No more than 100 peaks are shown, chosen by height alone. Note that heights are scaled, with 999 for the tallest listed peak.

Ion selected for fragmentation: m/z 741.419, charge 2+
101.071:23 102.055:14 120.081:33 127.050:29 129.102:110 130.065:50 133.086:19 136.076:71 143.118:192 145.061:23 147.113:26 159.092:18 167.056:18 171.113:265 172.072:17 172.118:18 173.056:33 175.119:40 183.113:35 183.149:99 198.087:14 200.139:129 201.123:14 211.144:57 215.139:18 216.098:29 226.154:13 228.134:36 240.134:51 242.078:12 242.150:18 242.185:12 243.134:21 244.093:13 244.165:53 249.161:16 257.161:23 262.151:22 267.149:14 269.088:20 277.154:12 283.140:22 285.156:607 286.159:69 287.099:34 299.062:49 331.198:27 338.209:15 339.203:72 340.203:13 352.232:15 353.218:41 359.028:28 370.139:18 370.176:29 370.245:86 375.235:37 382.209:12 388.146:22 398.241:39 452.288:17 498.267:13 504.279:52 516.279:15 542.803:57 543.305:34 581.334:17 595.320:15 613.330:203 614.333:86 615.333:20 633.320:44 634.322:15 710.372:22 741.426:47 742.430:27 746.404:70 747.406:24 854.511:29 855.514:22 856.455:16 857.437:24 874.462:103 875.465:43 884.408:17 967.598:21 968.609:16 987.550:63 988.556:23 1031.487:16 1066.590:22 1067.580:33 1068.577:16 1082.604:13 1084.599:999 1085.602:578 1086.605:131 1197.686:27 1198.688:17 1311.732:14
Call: GLNIPIQLEELSR (99%)
Share of listed intensity explained: 74%
Backbone bonds with an ion: 11 of 12
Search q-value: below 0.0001
Labelled peaks: [(101.071, "immonium Q"), (102.055, "immonium E"), (143.118, "a2"), (171.113, "b2"), (172.118, "b2 iso1"), (175.119, "y1"), (183.113, "internal LS-H2O"), (183.149, "internal IP-CO"), (200.139, "internal LN-CO"), (201.123, "internal LS"), (211.144, "internal IP"), (215.139, "internal LE-CO"), (228.134, "internal LN"), (242.150, "internal IQ"), (243.134, "internal LE"), (257.161, "a3"), (262.151, "y2"), (267.149, "b3-H2O"), (285.156, "b3"), (286.159, "b3 iso1"), (339.203, "internal PIQ"), (340.203, "internal PIQ iso1"), (370.245, "a4"), (375.235, "y3"), (398.241, "b4"), (452.288, "internal IPIQ"), (504.279, "y4"), (542.803, "y9++"), (543.305, "y9++ iso1"), (633.320, "y5"), (634.322, "y5 iso1"), (710.372, "internal PIQLEE"), (746.404, "y6"), (747.406, "y6 iso1"), (856.455, "y7-H2O"), (857.437, "y7-NH3"), (874.462, "y7"), (875.465, "y7 iso1"), (987.550, "y8"), (988.556, "y8 iso1"), (1066.590, "y9-H2O"), (1067.580, "y9-NH3"), (1068.577, "y9-NH3 iso1"), (1084.599, "y9"), (1085.602, "y9 iso1"), (1086.605, "y9 iso2"), (1197.686, "y10"), (1198.688, "y10 iso1"), (1311.732, "y11")]

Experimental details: The origin of the sample is Drosophila melanogaster. Proteolytic enzyme: trypsin. MS2 spectra: HCD, acquired on Q Exactive.